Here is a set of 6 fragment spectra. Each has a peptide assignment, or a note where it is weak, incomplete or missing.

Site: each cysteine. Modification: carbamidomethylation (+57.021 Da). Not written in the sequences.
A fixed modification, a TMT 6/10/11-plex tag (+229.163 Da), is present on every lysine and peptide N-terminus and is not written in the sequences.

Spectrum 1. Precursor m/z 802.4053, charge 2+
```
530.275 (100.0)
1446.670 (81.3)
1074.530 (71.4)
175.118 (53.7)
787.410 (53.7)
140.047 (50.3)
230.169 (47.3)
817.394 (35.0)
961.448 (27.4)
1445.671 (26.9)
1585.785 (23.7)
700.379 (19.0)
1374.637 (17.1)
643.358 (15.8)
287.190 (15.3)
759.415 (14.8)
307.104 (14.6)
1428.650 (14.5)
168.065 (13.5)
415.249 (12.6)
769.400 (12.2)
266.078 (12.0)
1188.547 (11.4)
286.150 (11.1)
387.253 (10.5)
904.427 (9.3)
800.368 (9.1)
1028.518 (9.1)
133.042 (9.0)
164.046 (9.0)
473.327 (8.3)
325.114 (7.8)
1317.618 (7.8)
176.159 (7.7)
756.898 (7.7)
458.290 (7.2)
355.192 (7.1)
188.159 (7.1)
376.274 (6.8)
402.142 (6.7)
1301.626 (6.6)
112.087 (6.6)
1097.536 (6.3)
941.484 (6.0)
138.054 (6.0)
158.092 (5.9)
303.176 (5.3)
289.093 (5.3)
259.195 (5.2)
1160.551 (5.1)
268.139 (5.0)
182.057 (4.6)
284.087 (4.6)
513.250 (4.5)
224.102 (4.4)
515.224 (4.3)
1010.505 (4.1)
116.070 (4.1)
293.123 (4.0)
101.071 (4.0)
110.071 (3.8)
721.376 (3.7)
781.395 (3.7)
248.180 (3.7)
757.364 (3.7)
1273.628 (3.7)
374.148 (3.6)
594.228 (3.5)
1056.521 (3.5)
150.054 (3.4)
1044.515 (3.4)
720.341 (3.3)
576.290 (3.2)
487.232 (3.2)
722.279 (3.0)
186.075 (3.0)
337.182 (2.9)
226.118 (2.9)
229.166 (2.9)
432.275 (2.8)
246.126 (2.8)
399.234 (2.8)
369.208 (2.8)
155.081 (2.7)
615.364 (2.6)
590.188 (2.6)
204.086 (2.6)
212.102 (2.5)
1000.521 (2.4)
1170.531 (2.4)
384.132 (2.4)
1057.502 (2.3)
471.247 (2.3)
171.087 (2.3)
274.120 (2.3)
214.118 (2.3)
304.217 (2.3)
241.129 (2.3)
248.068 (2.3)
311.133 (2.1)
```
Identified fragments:
  175.118 y1
  303.176 y2
  576.290 y4
  720.341 y6
  817.394 y7
  904.427 y8
  961.448 y9
  1074.530 y10
  1317.618 y12
  287.190 b1
  415.249 b2
  530.275 b3
  643.358 b4
  700.379 b5
  787.410 b6
  941.484 b8
  1028.518 b9
  1188.547 b10
  1301.626 b11
  158.092 y1-NH3
  286.150 y2-NH3
  399.234 y3-NH3
  800.368 y7-NH3
  1056.521 y10-H2O
  1057.502 y10-NH3
  513.250 b3-NH3
  769.400 b6-H2O
  1010.505 b9-H2O
  1170.531 b10-H2O
  259.195 a1
  387.253 a2
  615.364 a4
  759.415 a6
  1000.521 a9
  1160.551 a10
  1273.628 a11
  155.081 internal-PG
  246.126 internal-CI-CO
  248.068 internal-SC
  274.120 internal-CI
  402.142 internal-PGSC
  515.224 internal-PGSCI
  101.071 immonium Q
  112.087 immonium R-NH3
  133.042 immonium C(cam)
  230.169 intact tag
Possible peptides: {"GQDLGSPGSCIQR": 0.99}

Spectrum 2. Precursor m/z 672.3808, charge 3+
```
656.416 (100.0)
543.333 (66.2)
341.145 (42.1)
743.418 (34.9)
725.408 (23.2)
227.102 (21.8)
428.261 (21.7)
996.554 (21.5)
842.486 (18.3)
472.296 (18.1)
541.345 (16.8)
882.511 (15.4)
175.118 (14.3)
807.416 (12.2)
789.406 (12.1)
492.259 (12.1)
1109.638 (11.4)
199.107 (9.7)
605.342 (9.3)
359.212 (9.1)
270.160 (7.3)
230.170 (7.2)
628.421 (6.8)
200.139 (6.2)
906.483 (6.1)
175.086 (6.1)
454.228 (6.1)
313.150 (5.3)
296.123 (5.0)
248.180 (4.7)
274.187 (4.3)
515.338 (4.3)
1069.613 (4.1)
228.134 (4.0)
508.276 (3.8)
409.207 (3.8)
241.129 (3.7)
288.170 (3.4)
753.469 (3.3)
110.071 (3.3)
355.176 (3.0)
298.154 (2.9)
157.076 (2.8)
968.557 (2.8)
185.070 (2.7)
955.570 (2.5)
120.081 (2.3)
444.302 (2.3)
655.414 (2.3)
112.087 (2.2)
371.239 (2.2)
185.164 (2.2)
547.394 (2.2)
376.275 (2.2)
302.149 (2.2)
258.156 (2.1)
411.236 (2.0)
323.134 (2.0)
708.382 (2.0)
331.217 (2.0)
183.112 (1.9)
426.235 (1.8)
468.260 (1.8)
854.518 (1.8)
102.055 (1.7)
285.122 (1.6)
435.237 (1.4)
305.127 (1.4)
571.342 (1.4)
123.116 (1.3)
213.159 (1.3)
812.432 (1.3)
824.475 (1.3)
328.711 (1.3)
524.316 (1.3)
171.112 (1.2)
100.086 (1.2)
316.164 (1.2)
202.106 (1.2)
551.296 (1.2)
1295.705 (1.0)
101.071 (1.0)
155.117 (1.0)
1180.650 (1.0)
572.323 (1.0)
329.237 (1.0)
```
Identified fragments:
  175.118 y1
  435.237 y3
  492.259 y4
  605.342 y5
  807.416 y6
  906.483 y7
  359.212 b1
  472.296 b2
  543.333 b3
  656.416 b4
  753.469 b5
  882.511 b6
  996.554 b7
  1109.638 b8
  258.156 y2-CH4SO
  305.127 y2-NH3
  371.239 y3-CH4SO
  428.261 y4-CH4SO
  541.345 y5-CH4SO
  743.418 y6-CH4SO
  842.486 y7-CH4SO
  955.570 y8-CH4SO
  1069.613 y9-CH4SO
  1295.705 y11-CH4SO
  331.217 a1
  444.302 a2
  515.338 a3
  628.421 a4
  854.518 a6
  968.557 a7
  171.112 internal-IG
  185.164 internal-LV-CO
  199.107 internal-PE-CO
  200.139 internal-NL-CO
  213.159 internal-LV
  227.102 internal-PE
  228.134 internal-NL
  288.170 internal-W[Oxidation]I-CO
  302.149 internal-VW[Oxidation]
  316.164 internal-W[Oxidation]I
  323.134 internal-PEN-H2O
  341.145 internal-PEN
  454.228 internal-LPEN
  102.055 immonium E
  112.087 immonium R-NH3
  230.170 intact tag
Possible peptides: {"ELALPENLVW[Oxidation]IGLM[Oxidation]R": 0.90}

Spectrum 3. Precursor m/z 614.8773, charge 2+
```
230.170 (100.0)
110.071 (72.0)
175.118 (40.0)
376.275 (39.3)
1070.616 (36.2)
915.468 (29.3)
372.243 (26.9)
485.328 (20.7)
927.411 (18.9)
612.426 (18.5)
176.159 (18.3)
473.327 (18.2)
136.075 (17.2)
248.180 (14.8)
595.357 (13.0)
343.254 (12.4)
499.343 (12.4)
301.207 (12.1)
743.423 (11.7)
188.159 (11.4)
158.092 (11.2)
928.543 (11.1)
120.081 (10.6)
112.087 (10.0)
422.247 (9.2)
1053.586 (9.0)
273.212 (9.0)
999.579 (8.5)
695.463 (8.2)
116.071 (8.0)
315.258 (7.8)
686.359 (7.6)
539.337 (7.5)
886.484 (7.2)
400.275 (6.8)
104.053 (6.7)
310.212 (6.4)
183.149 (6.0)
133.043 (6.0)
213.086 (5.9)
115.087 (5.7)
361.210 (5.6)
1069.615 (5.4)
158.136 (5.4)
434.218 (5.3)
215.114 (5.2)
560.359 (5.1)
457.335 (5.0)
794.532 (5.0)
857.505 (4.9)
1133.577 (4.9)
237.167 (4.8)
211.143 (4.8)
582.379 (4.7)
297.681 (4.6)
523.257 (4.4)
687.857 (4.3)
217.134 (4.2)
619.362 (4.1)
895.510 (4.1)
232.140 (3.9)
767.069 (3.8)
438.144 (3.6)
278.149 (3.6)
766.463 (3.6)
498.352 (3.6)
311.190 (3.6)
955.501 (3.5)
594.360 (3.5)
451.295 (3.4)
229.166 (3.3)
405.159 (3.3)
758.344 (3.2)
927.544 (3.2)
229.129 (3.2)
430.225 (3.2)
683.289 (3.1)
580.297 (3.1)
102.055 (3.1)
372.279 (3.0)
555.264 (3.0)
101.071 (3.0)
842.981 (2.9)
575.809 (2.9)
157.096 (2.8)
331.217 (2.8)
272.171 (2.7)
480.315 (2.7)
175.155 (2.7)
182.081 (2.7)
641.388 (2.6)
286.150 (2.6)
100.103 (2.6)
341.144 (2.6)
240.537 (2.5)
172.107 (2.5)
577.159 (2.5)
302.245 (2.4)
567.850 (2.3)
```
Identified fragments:
  175.118 y1
  232.140 y2
  434.218 y4
  743.423 y7
  927.544 y9
  301.207 b1
  372.243 b2
  485.328 b3
  582.379 b4
  695.463 b5
  794.532 b6
  158.092 y1-NH3
  215.114 y2-NH3
  286.150 y3-NH3
  273.212 a1
  457.335 a3
  104.053 immonium M
  112.087 immonium R-NH3
  230.170 intact tag
  928.543 y9 isotope
Possible peptides: {"AALPIVMAGR picked at isotope +1": 0.99}

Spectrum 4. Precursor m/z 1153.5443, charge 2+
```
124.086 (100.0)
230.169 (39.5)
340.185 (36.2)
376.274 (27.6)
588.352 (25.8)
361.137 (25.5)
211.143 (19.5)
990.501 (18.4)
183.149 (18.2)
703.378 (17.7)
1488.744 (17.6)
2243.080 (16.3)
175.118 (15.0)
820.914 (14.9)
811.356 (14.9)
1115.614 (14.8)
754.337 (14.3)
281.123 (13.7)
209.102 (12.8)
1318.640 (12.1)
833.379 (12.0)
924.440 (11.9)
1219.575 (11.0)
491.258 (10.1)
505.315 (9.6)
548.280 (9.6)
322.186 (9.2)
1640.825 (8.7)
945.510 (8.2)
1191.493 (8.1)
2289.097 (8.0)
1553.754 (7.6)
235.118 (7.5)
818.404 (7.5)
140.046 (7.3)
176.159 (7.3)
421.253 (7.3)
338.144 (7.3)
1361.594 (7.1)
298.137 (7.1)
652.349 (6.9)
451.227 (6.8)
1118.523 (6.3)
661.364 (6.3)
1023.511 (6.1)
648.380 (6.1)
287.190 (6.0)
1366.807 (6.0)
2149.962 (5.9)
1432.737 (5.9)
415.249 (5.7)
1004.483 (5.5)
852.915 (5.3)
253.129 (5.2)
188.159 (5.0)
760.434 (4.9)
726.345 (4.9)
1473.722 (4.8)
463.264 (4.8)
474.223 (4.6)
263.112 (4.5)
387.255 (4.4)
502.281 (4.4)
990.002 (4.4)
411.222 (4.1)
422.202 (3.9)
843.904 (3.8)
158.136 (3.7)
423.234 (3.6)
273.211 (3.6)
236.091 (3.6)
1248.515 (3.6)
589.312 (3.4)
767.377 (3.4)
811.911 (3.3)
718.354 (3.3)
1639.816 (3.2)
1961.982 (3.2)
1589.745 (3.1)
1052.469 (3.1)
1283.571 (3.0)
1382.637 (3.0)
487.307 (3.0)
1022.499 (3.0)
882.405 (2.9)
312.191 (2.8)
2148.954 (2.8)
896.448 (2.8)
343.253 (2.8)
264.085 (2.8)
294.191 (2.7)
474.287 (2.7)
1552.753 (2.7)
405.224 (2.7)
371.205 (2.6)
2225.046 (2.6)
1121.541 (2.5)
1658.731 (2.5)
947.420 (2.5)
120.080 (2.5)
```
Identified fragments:
  175.118 y1
  648.380 y5
  945.510 y8
  1115.614 y10
  1473.722 y13
  287.190 b1
  415.249 b2
  502.281 b3
  589.312 b4
  718.354 b5
  833.379 b6
  947.420 b7
  1191.493 b9
  1248.515 b10
  1361.594 b11
  1658.731 b14
  371.205 y3-NH3
  387.255 a2
  474.287 a3
  120.080 immonium F
  230.169 intact tag
Possible peptides: {"GQSSEDNEDGLPAEIFNVR": 0.90}

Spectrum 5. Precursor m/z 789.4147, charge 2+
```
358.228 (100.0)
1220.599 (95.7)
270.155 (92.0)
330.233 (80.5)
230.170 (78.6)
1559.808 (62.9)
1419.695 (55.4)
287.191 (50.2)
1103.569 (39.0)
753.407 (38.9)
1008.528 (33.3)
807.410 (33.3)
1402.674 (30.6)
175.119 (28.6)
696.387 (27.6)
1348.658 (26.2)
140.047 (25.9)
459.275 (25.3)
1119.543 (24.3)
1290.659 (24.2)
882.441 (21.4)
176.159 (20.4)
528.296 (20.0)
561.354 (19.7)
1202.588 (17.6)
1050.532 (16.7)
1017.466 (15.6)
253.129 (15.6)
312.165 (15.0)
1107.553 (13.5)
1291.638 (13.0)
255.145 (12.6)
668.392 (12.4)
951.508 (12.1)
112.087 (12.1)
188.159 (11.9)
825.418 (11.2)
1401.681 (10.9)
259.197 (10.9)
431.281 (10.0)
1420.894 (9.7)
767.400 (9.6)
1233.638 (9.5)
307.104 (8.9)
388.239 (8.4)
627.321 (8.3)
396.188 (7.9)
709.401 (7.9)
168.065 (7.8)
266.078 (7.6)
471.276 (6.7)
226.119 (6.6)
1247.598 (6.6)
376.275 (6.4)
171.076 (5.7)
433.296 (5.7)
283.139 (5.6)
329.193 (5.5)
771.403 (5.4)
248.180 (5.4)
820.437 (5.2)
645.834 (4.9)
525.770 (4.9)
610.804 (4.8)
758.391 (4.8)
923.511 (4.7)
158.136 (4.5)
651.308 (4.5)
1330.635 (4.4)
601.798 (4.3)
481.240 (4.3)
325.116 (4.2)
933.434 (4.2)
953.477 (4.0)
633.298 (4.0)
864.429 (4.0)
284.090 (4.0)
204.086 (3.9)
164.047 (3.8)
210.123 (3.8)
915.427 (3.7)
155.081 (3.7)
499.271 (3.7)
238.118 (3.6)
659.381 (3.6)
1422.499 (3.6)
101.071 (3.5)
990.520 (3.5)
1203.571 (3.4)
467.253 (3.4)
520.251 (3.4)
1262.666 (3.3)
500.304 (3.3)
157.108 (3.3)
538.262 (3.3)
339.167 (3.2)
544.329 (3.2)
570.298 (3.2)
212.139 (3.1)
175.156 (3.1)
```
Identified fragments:
  175.119 y1
  329.193 y3
  570.298 y5
  627.321 y6
  825.418 y8
  882.441 y9
  953.477 y10
  1050.532 y11
  525.770 y11++
  1107.553 y12
  1220.599 y13
  610.804 y13++
  1291.638 y14
  287.191 b1
  358.228 b2
  471.276 b3
  528.296 b4
  696.387 b6
  753.407 b7
  951.508 b9
  1008.528 b10
  157.108 y1-H2O
  255.145 y2-NH3
  312.165 y3-NH3
  807.410 y8-H2O
  864.429 y9-H2O
  1202.588 y13-H2O
  1203.571 y13-NH3
  601.798 y13-H2O++
  990.520 b10-H2O
  1103.569 b11-H2O
  259.197 a1
  330.233 a2
  500.304 a4
  668.392 a6
  923.511 a9
  155.081 internal-GP
  171.076 internal-P[Oxidation]G
  226.119 internal-GPA
  283.139 internal-QGP
  339.167 internal-AP[Oxidation]GP
  396.188 internal-P[Oxidation]QGP
  481.240 internal-PAGPTG
  101.071 immonium Q
  112.087 immonium R-NH3
  230.170 intact tag
Possible peptides: {"GAP[Oxidation]GPAGPTGP[Oxidation]QGPR": 0.65, "GAP[Oxidation]GPAGPTGPQGP[Oxidation]R": 0.10, "something unlisted": 0.25}
Too few site-determining ions to place the modification firmly.

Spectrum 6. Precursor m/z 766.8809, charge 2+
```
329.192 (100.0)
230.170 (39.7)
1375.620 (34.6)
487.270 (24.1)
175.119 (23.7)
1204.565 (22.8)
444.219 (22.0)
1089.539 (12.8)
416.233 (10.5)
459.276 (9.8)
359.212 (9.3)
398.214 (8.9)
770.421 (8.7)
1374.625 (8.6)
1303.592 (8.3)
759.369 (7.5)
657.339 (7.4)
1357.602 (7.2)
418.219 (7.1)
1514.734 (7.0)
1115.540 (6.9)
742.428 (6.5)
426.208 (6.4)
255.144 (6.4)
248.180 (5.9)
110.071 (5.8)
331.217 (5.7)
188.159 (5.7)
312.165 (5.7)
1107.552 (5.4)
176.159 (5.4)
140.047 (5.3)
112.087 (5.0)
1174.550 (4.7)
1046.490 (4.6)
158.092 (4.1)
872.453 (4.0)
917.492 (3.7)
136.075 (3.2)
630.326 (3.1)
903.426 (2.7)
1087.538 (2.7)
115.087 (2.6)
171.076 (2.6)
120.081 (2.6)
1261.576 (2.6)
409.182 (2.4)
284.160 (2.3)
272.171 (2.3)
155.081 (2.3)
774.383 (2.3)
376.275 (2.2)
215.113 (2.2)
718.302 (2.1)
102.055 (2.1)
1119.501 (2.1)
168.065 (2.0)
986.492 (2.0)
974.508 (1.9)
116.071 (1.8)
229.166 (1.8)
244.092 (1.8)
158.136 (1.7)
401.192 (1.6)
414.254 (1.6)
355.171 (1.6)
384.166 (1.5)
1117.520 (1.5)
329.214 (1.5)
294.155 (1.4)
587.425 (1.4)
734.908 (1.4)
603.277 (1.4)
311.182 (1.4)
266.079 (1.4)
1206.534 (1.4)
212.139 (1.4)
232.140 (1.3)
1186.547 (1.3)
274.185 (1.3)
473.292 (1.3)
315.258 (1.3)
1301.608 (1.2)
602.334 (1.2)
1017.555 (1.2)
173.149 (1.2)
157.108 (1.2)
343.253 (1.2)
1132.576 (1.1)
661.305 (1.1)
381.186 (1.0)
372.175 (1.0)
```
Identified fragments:
  175.119 y1
  232.140 y2
  418.219 y3
  661.305 y5
  774.383 y6
  903.426 y7
  1119.501 y9
  1206.534 y10
  414.254 b2
  630.326 b4
  759.369 b5
  872.453 b6
  986.492 b7
  1115.540 b8
  1301.608 b9
  157.108 y1-H2O
  158.092 y1-NH3
  215.113 y2-NH3
  401.192 y3-NH3
  473.292 a3
  602.334 a4
  1087.538 a8
  102.055 immonium E
  112.087 immonium R-NH3
  230.170 intact tag
Possible peptides: {"PSSEEINEWGR": 0.90}

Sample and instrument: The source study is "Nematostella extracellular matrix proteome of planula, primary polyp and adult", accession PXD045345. The sample was taken from Nematostella vectensis. Proteolytic enzyme: trypsin. Acquired on Q Exactive.